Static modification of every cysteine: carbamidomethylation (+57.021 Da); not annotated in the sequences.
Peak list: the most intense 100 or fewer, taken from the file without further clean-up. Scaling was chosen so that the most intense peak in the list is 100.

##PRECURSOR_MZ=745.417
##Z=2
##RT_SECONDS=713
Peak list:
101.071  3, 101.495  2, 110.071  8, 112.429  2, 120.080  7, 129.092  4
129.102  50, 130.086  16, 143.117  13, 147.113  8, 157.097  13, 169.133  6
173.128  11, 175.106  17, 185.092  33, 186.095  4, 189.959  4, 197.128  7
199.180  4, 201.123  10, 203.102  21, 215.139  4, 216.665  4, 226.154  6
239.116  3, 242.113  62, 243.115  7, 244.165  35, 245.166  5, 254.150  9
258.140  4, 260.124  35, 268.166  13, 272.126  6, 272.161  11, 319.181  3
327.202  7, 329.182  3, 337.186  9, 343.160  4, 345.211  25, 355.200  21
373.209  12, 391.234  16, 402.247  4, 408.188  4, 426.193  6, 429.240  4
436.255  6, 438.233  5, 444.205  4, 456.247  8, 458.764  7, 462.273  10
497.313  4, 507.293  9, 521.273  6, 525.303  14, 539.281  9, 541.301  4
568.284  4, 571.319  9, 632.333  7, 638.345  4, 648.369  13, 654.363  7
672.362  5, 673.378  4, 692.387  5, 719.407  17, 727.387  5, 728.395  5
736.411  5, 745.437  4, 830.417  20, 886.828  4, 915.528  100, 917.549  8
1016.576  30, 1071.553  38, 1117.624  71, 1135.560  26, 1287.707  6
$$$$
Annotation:
imm F 120.080
y1-H2O 129.102
y1-NH3 130.086
y1 147.113
PV-CO internal 169.133
a2 175.106
b2-H2O 185.092
b2-H2O isotope 186.095
PV internal 197.128
b2 203.102
IT internal 215.139
y2-H2O 226.154
b3-H2O 242.113
b3-H2O isotope 243.115
y2 244.165
y2 isotope 245.166
TGI-H2O internal 254.150
b3 260.124
PVA internal 268.166
TGI internal 272.161
ASVA internal 329.182
a4 345.211
b4-H2O 355.200
b4 373.209
y3 391.234
b5-H2O 456.247
y4 462.273
PVASVA internal 525.303
y6 648.369
y7 719.407
p-H2O++ 736.411
y9 915.528
y10 1016.576
y11 1117.624
Sequences that fit:
#1 TTGITTPVASVAFPK (prob. 0.99)
PTMs: none; Elemental formula: C68H112N16O21; Share of listed intensity explained: 67%; Cleavages seen: 11 of 14; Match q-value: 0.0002; Precursor neutral mass: 1488.819 Da

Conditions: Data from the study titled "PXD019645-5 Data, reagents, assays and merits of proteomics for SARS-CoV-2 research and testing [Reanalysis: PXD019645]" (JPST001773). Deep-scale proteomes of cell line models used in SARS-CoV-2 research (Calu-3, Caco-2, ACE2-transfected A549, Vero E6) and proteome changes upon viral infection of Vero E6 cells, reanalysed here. Cell lysate digested and fractionated offline (about 48 fractions); fractions analysed by LC-MS/MS on an Orbitrap Fusion Lumos, processed with MaxQuant. Enzyme used for proteolysis: trypsin. The spectra were recorded on Orbitrap Fusion Lumos.